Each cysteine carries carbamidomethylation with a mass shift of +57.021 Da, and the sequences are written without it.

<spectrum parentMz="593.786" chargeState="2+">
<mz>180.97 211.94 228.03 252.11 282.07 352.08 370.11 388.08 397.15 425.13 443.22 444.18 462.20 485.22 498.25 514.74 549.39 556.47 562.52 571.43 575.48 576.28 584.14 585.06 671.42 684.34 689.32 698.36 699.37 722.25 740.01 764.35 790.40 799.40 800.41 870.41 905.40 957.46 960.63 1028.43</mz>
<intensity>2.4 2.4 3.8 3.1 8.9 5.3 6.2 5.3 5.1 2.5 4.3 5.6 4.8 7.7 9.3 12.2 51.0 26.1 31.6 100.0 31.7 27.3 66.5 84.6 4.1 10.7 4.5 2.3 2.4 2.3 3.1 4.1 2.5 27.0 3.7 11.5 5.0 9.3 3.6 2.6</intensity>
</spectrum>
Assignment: GTASADVSTDTR(+6.02)
Confidence in the match: high
Other candidates: none in contention
Theoretical neutral mass: 1185.5569 Da | Backbone bonds with an ion: 8 of 11 | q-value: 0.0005 | Taxon: Homo sapiens
Ions assigned: 282.07 = y2 +TR(+6.02); 397.15 = y3 +D; 498.25 = y4 +T; 684.34 = y6 +VS; 799.40 = y7 +D; 870.41 = y8 +A; 957.46 = y9 +S; 1028.43 = y10 +A; 514.74 = y10^2; 388.08 = b5; 689.32 = b8 +DVS; 790.40 = b9 +T; 905.40 = b10 +D; 556.47 = y11-18^2; 211.94 = b3-18; 370.11 = b5-18; 485.22 = b6-18; 671.42 = b8-18; 585.06 = prec-18^2; 800.41 = y7 M+1

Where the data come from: Material from Homo sapiens was analysed. Sample details: strain: Flp-In T-REx 293; material: cells; time: 3 h induction. Peptides were generated by digestion with trypsin. The instrument in this experiment was LTQ Orbitrap Elite. Fragment m/z values are accurate only to about 0.5.